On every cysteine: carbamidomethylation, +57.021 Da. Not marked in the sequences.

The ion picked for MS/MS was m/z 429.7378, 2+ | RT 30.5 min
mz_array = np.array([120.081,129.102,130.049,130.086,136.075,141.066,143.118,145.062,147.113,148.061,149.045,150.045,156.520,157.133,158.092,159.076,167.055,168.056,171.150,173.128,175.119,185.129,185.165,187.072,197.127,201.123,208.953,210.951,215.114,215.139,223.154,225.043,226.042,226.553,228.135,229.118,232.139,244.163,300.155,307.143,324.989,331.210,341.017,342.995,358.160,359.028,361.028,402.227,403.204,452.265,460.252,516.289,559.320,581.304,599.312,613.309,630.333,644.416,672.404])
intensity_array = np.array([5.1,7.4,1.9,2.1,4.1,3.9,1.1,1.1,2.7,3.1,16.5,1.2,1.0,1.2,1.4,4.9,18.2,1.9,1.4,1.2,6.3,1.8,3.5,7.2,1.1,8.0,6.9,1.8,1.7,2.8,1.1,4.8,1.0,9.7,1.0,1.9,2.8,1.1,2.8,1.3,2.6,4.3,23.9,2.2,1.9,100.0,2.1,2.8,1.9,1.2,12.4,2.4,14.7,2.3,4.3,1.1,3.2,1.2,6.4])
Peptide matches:
1. GEIVEVGR, 99%
Molecular formula: C36H63N11O13
Precursor error: +0.4 ppm
Share of listed intensity explained: 19%
Cleavages seen: 6 of 7
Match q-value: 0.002
Protein match: 3-aminobutyryl-CoA ammonia lyase (CBS1_00045, A0ABX5QUC0)
Protein positions: 73-80
Protein's organism: Fervidobacterium changbaicum
Termini: one end was not made by the enzyme
Residues the ladder does not order: G1-E2
Annotated peaks:
ion	m/z
y1-NH3+	158.092
a2+	159.076
y1+	175.119
b2+	187.072
y2-NH3+	215.114
y2+	232.139
b3+	300.155
y3+	331.210
y4+	460.252
y5+	559.320
y6+	672.404

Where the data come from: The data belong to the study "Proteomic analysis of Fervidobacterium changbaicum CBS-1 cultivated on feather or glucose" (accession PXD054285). The sample derives from Fervidobacterium changbaicum. Conditions of this sample: strain: CBS-1; genome: CP026721. The proteins underwent trypsin digestion. The instrument was Orbitrap Exploris 480.